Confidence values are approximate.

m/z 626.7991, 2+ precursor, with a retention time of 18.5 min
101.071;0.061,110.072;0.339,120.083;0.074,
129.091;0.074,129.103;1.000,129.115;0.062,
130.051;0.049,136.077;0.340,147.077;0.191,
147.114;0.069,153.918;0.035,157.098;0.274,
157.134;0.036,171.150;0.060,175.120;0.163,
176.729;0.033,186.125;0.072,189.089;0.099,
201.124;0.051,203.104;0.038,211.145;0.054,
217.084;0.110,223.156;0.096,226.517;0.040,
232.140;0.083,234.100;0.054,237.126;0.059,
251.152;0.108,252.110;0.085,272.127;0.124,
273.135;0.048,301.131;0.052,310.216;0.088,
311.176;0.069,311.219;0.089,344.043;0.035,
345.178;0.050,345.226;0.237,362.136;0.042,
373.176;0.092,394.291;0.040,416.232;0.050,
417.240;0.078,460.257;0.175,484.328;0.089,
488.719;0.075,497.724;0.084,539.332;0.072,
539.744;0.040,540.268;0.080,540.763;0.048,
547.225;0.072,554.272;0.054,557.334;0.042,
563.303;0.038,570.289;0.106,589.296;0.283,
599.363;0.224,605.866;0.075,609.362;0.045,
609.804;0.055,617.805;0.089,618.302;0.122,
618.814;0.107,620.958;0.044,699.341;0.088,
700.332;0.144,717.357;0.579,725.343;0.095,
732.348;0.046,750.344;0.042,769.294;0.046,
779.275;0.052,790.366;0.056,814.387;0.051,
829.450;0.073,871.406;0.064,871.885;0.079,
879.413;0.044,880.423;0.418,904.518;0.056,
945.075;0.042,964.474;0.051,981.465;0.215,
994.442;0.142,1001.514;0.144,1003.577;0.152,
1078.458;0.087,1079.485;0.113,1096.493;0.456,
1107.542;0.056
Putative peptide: GVDTYQEDLGR
Reliability: very strong
Chemical formula: C52H81N15O21 | Precursor error: +8.4 ppm | Share of listed intensity explained: 51% | Cleavages seen: 9 of 10 | Protein match: Phosphoribosylformylglycinamidine cyclo-ligase (purM, A0A1M6IVA6) | Observed mass: 1251.584 Da | Specificity: one end was not made by the enzyme | Order taken from the database: G1-V2
Peaks accounted for:
- 101.07: Q immonium
- 129.10: a2
- 129.12: R immonium
- 136.08: Y immonium
- 157.10: b2
- 175.12: y1
- 189.09: DT-CO internal
- 217.08: DT internal
- 232.14: y2
- 272.13: b3
- 345.18: a4
- 345.23: y3
- 373.18: b4
- 460.26: y4
- 539.74: y9-H2O(2+)
- 589.30: y5
- 699.34: y6-H2O
- 700.33: y6-NH3
- 717.36: y6
- 880.42: y7
- 981.47: y8
- 1078.46: b10
- 1079.49: y9-NH3
- 1096.49: y9

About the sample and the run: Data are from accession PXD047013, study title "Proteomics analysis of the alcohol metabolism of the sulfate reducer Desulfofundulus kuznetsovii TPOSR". Material from Desulfofundulus sp. TPOSR was analysed. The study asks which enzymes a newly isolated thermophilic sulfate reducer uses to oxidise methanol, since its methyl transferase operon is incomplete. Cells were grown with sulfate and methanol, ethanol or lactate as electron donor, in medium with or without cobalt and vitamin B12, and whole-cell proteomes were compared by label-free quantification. Experimental condition: strain: TPOSR (DSM 110707); genome: GCF_011393055.1; material: cells; time: mid-exponential phase. The enzyme used for digestion was trypsin. Mass spectrometer Orbitrap Exploris 480, fragmentation HCD.